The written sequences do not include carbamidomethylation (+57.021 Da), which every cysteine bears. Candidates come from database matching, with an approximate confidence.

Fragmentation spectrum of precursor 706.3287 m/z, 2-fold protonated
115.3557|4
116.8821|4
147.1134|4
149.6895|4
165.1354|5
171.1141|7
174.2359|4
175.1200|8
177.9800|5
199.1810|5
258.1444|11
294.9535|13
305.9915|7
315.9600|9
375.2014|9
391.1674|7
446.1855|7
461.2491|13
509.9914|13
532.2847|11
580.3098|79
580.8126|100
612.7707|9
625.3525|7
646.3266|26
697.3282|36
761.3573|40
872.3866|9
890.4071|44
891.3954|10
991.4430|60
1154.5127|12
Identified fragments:
ion	m/z
y(1) +R	175.1200
y(4) +SQA	461.2491
y(5) +A	532.2847
y(6) +N	646.3266
y(7) +D	761.3573
y(8) +E	890.4071
y(9) +T	991.4430
y(10) +Y	1154.5127
b(2) +LG	171.1141
b(3) +S	258.1444
y(8)-H2O	872.3866
y(11)-NH3(2+)	612.7707
prec-H2O(2+)	697.3282
Best candidate: LGSYTEDNASQAR (confident, 99%)
Formula: C57H90N18O24; Calculated monoisotopic mass: 1410.6375 Da; Mass error: +3.8 ppm; Protein match: Eukaryotic translation initiation factor 3 subunit M (EIF3M, Q7L2H7); Position in protein: 189-201; Protein's organism: Homo sapiens; Observed mass: 1410.643 Da

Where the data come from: Organism(s): Homo sapiens. Fragmentation = HCD.